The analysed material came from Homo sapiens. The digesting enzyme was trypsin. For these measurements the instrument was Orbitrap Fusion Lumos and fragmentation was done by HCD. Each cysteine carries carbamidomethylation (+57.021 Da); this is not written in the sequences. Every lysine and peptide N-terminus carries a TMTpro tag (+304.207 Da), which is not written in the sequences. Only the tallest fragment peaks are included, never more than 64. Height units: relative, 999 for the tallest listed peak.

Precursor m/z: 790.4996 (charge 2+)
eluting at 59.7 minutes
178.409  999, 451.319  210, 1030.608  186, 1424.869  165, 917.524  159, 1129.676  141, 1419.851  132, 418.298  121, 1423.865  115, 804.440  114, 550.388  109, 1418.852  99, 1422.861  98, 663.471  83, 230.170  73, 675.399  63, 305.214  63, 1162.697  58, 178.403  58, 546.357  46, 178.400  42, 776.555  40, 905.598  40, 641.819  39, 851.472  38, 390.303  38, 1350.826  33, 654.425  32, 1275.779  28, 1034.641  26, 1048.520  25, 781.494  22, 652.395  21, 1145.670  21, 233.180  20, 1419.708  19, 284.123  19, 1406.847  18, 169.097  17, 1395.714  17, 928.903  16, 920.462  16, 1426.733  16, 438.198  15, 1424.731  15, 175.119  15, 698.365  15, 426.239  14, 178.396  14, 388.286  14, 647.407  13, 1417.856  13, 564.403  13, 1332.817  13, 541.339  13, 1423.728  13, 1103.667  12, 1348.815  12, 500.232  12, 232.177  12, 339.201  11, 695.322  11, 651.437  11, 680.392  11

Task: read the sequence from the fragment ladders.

The precursor, m/z 790.4996 with charge state 2+, has neutral mass 1578.985 Da.

Here is the y series, read from the C-terminus and starting from water plus a proton (19.018):
y1 451.319: +432.301 = K(+304.21)
y2 550.388: +99.069 = V
y3 663.471: +113.083 = L/I
y4 776.555: +113.084 = L/I
y5 905.598: +129.043 = E
y6 1034.641: +129.043 = E
y7 1162.697: +128.056 = Q
What is left from the last y ion to MH+: 417.29 = L/I with the terminal +304.21

b series | from N-terminus | start H+ (1.007):
b1 418.298: +417.291 = L/I with the terminal +304.21
b2 546.357: +128.059 = Q
b3 675.399: +129.042 = E
b4 804.440: +129.041 = E
b5 917.524: +113.084 = L/I
b6 1030.608: +113.084 = L/I
b7 1129.676: +99.068 = V
Difference between MH+ less water and the last b ion: 432.31 = K(+304.21)

The assignment is LQEELLVK, and calculation gives its mass as 1578.984 Da. The mass differences alone cannot distinguish L from I.

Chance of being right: 0.99
Annotation:
y1	451.319
b6	1030.608
b5	917.524
b7	1129.676
b1	418.298
b4	804.440
y2	550.388
y3	663.471
b3	675.399
tag ion	305.214
y7	1162.697
b2	546.357
y4	776.555
y5	905.598
a1	390.303
y6	1034.641
prec-18(2+)	781.494
y7-17	1145.670
a3	647.407
int(QEEL)	500.232